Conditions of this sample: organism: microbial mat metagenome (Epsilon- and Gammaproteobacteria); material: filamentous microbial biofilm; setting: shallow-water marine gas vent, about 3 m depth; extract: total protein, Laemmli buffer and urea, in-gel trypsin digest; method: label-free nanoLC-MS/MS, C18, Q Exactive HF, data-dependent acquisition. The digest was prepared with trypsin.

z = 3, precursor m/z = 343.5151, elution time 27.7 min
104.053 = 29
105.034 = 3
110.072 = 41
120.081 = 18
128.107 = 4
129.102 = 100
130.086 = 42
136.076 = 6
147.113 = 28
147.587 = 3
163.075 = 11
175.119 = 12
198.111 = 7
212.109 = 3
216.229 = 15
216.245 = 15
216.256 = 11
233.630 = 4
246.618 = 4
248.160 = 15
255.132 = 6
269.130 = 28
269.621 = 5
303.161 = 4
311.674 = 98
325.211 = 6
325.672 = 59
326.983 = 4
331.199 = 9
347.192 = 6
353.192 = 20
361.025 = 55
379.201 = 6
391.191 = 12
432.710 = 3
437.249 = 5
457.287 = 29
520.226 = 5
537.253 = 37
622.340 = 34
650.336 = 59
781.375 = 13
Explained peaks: 147.113 y1 +K; 248.160 y2 +T; 379.201 y3 +M; 147.587 b2(2+) +HR; 212.109 b3(2+) +E; 537.253 b4 +N; 269.130 b4(2+); 650.336 b5 +I; 325.672 b5(2+); 781.375 b6 +M; 391.191 b6(2+); 129.102 y1-H2O; 130.086 y1-NH3; 520.226 b4-NH3; 432.710 b7-H2O(2+); 622.340 a5; 104.053 imm M; 110.072 imm H
Candidate peptides:
- HRENIMTK (99%)
Molecular formula: C42H73N15O13S
Theoretical neutral mass: 1027.5233 Da
Mass error: +0.2 ppm
Intensity explained: 59%
Bond coverage: 6 of 7